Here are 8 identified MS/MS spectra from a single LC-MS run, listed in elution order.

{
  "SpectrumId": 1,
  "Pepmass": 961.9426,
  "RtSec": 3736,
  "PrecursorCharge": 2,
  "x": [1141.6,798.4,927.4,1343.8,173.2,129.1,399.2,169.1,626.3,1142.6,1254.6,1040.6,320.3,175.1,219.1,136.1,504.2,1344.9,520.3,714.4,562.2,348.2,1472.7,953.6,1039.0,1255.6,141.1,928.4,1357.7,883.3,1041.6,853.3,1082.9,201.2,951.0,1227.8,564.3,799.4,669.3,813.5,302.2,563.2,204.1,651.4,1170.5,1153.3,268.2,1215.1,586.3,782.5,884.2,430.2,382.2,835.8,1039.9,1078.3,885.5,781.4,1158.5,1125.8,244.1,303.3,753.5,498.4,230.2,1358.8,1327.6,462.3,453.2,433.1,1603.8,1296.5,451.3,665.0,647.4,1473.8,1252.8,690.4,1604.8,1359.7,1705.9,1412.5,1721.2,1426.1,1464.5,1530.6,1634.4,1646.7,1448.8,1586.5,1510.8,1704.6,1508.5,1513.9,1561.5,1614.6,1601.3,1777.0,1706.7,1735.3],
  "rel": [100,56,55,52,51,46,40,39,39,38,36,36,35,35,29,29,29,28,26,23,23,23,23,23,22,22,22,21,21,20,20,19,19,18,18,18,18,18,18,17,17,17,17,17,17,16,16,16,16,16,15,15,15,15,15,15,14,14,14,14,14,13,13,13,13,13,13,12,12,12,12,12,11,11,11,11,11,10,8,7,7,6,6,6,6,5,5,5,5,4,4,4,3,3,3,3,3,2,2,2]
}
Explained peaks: 175.1 = y1, 201.2 = b2-H2O, 219.1 = b2, 302.2 = b3-H2O, 320.3 = b3, 382.2 = y3-NH3, 399.2 = y3, 433.1 = b4-H2O, 451.3 = b4, 498.4 = y4, 626.3 = y5, 669.3 = b6, 781.4 = y7-NH3, 798.4 = y7, 799.4 = y7 isotope, 883.3 = b8, 927.4 = y8, 928.4 = y8 isotope, 1040.6 = y9, 1041.6 = y9 isotope, 1141.6 = y10, 1142.6 = y10 isotope, 1254.6 = y11, 1255.6 = y11 isotope, 1357.7 = y12, 1358.8 = y12 isotope, 1472.7 = y13, 1473.8 = y13 isotope, 1603.8 = y14, 1604.8 = y14 isotope, 1704.6 = y15
ID: AFTMDCITLEGDQVSHR
Probability: 90%
Next best: none
Protein: Structural maintenance of chromosomes protein 3 (SMC3, Q9UQE7)

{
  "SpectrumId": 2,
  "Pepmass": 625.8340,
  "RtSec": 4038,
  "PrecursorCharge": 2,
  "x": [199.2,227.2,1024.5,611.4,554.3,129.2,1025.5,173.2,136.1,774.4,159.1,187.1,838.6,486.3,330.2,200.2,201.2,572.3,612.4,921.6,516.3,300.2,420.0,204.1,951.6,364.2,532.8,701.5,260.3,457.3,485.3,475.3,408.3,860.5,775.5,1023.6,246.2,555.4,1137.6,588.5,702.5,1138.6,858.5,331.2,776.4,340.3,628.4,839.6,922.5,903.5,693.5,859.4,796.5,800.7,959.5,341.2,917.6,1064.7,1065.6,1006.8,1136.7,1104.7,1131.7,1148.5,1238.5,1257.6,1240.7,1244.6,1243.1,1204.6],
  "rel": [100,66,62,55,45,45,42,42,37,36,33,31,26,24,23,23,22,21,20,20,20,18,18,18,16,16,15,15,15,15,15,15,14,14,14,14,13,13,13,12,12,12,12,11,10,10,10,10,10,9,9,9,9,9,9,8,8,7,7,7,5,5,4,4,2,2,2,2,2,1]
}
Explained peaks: 129.2 = y1-H2O, 136.1 = Y immonium, 187.1 = y2-NH3, 199.2 = a2, 204.1 = y2, 227.2 = b2, 330.2 = b3, 457.3 = y5, 554.3 = y6, 555.4 = y6 isotope, 611.4 = y7, 612.4 = y7 isotope, 774.4 = y8, 775.5 = y8 isotope, 903.5 = y9-H2O, 921.6 = y9, 922.5 = y9 isotope, 1024.5 = y10, 1025.5 = y10 isotope, 1104.7 = b11, 1137.6 = y11
ID: ILCFYGPPGVGK
Probability: 90%
Next best: none
Protein: Lon protease homolog, mitochondrial (LONP1, P36776)

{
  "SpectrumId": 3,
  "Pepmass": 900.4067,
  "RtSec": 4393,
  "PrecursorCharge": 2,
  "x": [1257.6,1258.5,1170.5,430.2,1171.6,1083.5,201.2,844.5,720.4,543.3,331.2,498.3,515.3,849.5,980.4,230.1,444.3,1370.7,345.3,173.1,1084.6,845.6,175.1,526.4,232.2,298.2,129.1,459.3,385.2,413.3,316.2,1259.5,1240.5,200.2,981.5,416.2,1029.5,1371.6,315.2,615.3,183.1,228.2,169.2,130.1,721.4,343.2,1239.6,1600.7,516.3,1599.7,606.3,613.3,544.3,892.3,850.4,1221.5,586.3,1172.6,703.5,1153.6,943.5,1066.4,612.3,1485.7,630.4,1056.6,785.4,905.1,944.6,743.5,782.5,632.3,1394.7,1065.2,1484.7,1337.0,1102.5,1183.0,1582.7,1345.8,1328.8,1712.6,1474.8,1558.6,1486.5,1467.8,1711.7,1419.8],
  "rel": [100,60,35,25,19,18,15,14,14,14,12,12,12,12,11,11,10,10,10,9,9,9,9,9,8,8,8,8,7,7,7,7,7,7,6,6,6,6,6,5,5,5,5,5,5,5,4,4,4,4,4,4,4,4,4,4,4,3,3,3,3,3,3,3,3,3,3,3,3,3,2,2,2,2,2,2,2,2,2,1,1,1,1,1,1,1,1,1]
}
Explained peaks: 173.1 = a2, 175.1 = y1, 183.1 = b2-H2O, 201.2 = b2, 232.2 = y2, 298.2 = b3-H2O, 316.2 = b3, 345.3 = y3, 413.3 = b4-NH3, 430.2 = b4, 459.3 = y4, 515.3 = a5, 526.4 = b5-NH3, 543.3 = b5, 544.3 = b5 isotope, 606.3 = y5, 612.3 = b6-H2O, 613.3 = b6-NH3, 630.4 = b6, 703.5 = y6-NH3, 720.4 = y6, 721.4 = y6 isotope, 849.5 = y7, 850.4 = y7 isotope, 980.4 = y8, 981.5 = y8 isotope, 1066.4 = y9-NH3, 1083.5 = y9, 1084.6 = y9 isotope, 1153.6 = y10-NH3, 1170.5 = y10, 1171.6 = y10 isotope, 1239.6 = y11-H2O, 1240.5 = y11-NH3, 1257.6 = y11, 1258.5 = y11 isotope, 1370.7 = y12, 1371.6 = y12 isotope, 1484.7 = y13, 1582.7 = y14-NH3, 1599.7 = y14, 1600.7 = y14 isotope
ID: VTDNISSCMENFNLGR
Probability: 90%
Next best: none
Protein: tRNA (32-2'-O)-methyltransferase regulator THADA (THADA, Q6YHU6)

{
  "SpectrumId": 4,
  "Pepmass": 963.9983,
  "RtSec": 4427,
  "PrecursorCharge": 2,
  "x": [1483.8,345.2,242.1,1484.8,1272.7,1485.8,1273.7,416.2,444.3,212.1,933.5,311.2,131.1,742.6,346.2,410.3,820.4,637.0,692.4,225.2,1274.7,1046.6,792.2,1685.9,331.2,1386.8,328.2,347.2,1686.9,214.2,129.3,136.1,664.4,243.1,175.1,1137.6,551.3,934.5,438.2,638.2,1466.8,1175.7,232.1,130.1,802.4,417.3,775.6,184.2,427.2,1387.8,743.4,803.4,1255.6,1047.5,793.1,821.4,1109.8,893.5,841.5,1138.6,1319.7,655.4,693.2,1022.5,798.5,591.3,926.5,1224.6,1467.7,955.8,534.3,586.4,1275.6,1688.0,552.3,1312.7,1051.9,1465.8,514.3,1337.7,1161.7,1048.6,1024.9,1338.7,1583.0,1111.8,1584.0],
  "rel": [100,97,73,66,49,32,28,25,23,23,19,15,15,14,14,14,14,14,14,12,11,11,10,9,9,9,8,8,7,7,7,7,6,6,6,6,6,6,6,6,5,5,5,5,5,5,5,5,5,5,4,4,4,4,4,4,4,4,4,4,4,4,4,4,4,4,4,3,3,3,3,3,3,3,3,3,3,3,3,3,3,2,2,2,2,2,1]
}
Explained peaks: 214.2 = a2, 225.2 = b2-NH3, 242.1 = b2, 328.2 = b3-NH3, 345.2 = b3, 347.2 = y3, 416.2 = a4, 427.2 = b4-NH3, 444.3 = b4, 591.3 = y5, 637.0 = y11++, 655.4 = b6, 692.4 = y6, 693.2 = y6 isotope, 742.6 = y13++, 792.2 = y14++, 802.4 = y7-H2O, 820.4 = y7, 821.4 = y7 isotope, 933.5 = y8, 934.5 = y8 isotope, 1046.6 = y9, 1047.5 = y9 isotope, 1175.7 = y10, 1255.6 = y11-NH3, 1272.7 = y11, 1273.7 = y11 isotope, 1319.7 = b12-NH3, 1386.8 = y12, 1387.8 = y12 isotope, 1466.8 = y13-NH3, 1467.7 = y13-NH3 isotope, 1483.8 = y13, 1484.8 = y13 isotope, 1685.9 = y15, 1686.9 = y15 isotope
ID: LQCVPNPELLQTEDSLK
Probability: 90%
Next best: none
Protein: Protein VAC14 homolog (VAC14, Q08AM6)

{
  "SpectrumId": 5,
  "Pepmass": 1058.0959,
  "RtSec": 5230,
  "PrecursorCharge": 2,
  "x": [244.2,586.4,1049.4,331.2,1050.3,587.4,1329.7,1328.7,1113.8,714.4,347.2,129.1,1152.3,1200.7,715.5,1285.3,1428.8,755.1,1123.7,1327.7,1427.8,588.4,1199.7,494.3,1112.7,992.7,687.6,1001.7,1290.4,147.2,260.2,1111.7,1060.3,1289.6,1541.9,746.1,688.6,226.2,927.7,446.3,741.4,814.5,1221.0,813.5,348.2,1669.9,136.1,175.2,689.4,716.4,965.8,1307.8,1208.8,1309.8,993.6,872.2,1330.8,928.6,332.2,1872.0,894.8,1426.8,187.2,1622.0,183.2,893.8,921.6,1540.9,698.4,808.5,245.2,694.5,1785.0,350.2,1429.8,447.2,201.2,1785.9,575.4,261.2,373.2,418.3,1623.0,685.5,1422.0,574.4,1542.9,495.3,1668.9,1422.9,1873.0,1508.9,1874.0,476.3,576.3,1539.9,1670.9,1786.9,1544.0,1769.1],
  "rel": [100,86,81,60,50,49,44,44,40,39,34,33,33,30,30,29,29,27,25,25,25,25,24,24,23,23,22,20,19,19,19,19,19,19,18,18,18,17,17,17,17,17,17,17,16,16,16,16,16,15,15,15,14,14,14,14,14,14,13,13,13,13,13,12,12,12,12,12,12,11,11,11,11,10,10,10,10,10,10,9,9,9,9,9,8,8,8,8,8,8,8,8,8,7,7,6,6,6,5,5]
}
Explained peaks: 129.1 = y1-H2O, 136.1 = Y immonium, 147.2 = y1, 183.2 = a2, 226.2 = y2-H2O, 244.2 = y2, 331.2 = y3, 476.3 = y4-H2O, 494.3 = y4, 694.5 = y6, 741.4 = b7, 755.1 = b14++, 808.5 = y7, 921.6 = y8, 992.7 = y9 or b9-H2O, 1001.7 = y18++, 1049.4 = p-H2O++, 1123.7 = b10, 1307.8 = b12, 1422.0 = b13, 1422.9 = b13 isotope, 1508.9 = b14, 1622.0 = b15, 1623.0 = b15 isotope, 1785.0 = b16, 1785.9 = b16 isotope, 1872.0 = b17, 1873.0 = b17 isotope
ID: LPSNTLDRLLALNSLYSPK
Probability: 95%
Next best: none
Explained intensity: 31%
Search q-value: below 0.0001
Protein: DNA-dependent protein kinase catalytic subunit (PRKDC, P78527)
Residues whose order the peaks leave open: P2-D7, R8-L10

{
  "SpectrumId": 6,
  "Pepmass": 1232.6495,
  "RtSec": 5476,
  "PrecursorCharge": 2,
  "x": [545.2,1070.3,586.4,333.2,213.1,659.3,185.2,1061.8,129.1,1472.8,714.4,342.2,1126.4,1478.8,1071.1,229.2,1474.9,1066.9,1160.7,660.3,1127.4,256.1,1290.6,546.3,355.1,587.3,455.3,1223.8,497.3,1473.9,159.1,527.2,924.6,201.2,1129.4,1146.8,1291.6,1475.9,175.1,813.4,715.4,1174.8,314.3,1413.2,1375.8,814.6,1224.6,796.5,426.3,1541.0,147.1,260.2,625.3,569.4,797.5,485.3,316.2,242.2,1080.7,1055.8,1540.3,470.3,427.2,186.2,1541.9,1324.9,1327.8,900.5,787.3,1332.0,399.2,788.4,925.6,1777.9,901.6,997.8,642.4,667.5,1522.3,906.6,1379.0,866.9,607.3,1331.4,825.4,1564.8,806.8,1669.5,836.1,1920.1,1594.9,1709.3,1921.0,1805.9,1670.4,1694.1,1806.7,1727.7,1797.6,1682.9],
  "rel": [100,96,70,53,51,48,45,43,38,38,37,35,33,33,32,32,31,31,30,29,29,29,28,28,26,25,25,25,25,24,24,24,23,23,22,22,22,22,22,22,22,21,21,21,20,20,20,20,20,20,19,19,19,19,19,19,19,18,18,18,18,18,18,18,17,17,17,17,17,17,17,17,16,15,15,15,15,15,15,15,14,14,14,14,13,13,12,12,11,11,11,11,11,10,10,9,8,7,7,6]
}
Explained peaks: 129.1 = y1-H2O, 147.1 = y1, 159.1 = W immonium, 185.2 = a2, 213.1 = b2, 316.2 = y2-NH3, 333.2 = y2, 545.2 = y4, 546.3 = y4 isotope, 659.3 = y5, 667.5 = b6, 787.3 = y6, 900.5 = y7, 906.6 = b8-H2O, 924.6 = b8, 925.6 = b8 isotope, 1066.9 = b18++, 1070.3 = y17++, 1126.4 = y18++, 1174.8 = b10, 1223.8 = p-H2O++, 1290.6 = y10, 1291.6 = y10 isotope, 1564.8 = b13, 1805.9 = b15, 1806.7 = b15 isotope, 1920.1 = b16, 1921.0 = b16 isotope
ID: LVLPMIKEHIMQMLQNPDWK
Probability: 99%
Next best: none
Explained intensity: 36%
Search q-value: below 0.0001
Protein: Importin-5 (IPO5, O00410)
Residues whose order the peaks leave open: L1-V2, P4-I6, K7-E8, H9-I10, M11-M13, P17-D18

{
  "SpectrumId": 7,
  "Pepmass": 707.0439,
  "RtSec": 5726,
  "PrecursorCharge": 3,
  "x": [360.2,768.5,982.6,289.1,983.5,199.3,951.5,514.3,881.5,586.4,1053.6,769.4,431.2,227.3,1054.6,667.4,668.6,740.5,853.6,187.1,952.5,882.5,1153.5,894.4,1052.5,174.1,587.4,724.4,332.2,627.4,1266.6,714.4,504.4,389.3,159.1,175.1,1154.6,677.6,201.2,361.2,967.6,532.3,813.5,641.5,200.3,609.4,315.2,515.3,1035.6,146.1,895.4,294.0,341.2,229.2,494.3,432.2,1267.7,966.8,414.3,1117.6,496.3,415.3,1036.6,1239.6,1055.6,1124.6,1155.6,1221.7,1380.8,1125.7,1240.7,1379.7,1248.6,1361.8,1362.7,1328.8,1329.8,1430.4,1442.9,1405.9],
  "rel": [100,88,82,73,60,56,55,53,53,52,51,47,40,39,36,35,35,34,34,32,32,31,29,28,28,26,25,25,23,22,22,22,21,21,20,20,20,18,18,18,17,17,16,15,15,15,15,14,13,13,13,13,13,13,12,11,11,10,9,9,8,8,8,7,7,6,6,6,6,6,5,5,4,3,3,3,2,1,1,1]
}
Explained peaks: 199.3 = a2, 227.3 = b2, 494.3 = y4, 609.4 = y5, 641.5 = b7, 724.4 = y6, 740.5 = b8, 813.5 = b17++, 853.6 = b9, 894.4 = y8, 895.4 = y8 isotope, 951.5 = y9, 952.5 = y9 isotope, 1052.5 = y10, 1153.5 = y11, 1154.6 = y11 isotope, 1248.6 = y12-H2O, 1266.6 = y12, 1267.7 = y12 isotope, 1361.8 = y13-H2O, 1379.7 = y13
ID: ILATGANVILTTGGIDDMCLK
Probability: 90%
Next best: none
Protein: T-complex protein 1 subunit alpha (TCP1, P17987)

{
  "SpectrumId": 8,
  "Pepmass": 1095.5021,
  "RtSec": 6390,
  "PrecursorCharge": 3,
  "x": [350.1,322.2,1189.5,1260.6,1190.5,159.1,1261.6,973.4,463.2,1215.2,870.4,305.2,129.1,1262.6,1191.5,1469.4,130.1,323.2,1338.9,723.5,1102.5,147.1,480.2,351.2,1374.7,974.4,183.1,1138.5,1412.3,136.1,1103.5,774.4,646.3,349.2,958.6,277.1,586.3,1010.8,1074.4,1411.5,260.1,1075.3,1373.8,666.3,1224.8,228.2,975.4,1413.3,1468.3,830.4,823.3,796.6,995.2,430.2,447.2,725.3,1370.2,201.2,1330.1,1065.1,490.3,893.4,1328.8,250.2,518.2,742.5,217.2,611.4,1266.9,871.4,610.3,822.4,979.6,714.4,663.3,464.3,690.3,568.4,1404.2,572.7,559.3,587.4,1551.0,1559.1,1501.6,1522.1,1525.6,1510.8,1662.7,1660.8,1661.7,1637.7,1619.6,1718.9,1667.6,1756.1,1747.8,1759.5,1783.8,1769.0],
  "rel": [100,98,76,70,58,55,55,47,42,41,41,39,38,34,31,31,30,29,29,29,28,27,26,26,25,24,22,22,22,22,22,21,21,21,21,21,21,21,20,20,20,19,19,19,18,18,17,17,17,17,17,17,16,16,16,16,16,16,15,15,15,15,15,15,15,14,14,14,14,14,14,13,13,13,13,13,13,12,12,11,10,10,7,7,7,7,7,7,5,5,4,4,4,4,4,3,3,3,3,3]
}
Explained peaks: 129.1 = y1-H2O, 136.1 = Y immonium, 147.1 = y1, 159.1 = W immonium, 305.2 = y5++, 322.2 = a2, 349.2 = y3, 350.1 = b2, 351.2 = b2 isotope, 463.2 = b3, 464.3 = b3 isotope, 480.2 = y4, 610.3 = b4, 666.3 = y6, 723.5 = y7, 830.4 = y16++, 870.4 = y8, 871.4 = y8 isotope, 893.4 = b7-NH3, 973.4 = y9, 974.4 = y9 isotope, 1065.1 = y20-H2O++, 1074.4 = y20++, 1102.5 = y10, 1103.5 = y10 isotope, 1138.5 = b9, 1189.5 = y11, 1190.5 = y11 isotope, 1260.6 = y12, 1261.6 = y12 isotope, 1338.9 = b24++, 1411.5 = y26++, 1468.3 = y27++, 1501.6 = y14, 1510.8 = b12, 1783.8 = b15
ID: WYLFNDAEVKPFDSAQLASECFGGEMTTK
Probability: 90%
Next best: none
Protein: Ubiquitin carboxyl-terminal hydrolase 34 (USP34, Q70CQ2)

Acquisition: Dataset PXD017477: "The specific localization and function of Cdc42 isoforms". organism=Homo sapiens. Experimental condition: strain: HEK; material: cell lysate; extract: GFP-Trap immunoprecipitation, on-bead trypsin/LysC digest; time: 2 days after transfection. The digest was prepared with trypsin. Acquired on Orbitrap Fusion with HCD. Fragment m/z values are accurate only to about 0.5.